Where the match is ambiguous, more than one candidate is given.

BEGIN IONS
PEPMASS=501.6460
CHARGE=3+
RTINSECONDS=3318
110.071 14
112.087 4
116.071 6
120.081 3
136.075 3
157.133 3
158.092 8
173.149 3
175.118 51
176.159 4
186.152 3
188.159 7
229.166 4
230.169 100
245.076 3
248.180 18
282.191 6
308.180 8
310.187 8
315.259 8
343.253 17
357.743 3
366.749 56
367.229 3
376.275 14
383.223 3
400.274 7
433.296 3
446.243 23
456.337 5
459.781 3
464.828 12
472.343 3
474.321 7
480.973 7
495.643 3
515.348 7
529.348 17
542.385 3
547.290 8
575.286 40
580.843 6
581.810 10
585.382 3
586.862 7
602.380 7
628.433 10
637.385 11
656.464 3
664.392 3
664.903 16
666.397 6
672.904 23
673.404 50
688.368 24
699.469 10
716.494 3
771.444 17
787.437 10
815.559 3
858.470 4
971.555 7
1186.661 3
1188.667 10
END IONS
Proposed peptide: (+229.16)-TDEIVALK(+229.16)R
ID confidence: 0.99
Monoisotopic mass: 1501.9234 Da | Intensity explained: 47% | Backbone bonds with an ion: 8 of 8 | Taxon: Mus musculus | Measured neutral mass: 1501.916 Da | Order not fixed by the main ion series: none
Ion assignments:
* 175.118 = y1+
* 716.494 = y4+
* 815.559 = y5+
* 464.828 = y6++
* 529.348 = y7++
* 586.862 = y8++
* 446.243 = b2+
* 575.286 = b3+
* 688.368 = b4+
* 787.437 = b5+
* 858.470 = b6+
* 971.555 = b7+
* 158.092 = y1-NH3+
* 515.348 = y2-NH3+
* 628.433 = y3-NH3+
* 699.469 = y4-NH3+
* 547.290 = a3+
* 495.643 = precursor-H2O+++
* 542.385 = int ALK(+229.16)
* 112.087 = R-NH3 immonium
* 230.169 = intact tag

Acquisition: This one is from Mus musculus. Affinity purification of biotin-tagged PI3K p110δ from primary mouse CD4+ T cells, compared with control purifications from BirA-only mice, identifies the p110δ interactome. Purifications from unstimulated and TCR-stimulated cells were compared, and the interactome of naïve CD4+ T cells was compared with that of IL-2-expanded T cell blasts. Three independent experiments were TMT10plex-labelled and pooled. Sample conditions: material: CD4+ T cell blasts; extract: streptavidin affinity purification; mixed: p110δ-AviTag vs control pull-down, unstimulated vs TCR-stimulated. Proteins were subjected to digestion with trypsin. The instrument was Q Exactive Plus, and the fragmentation method was HCD.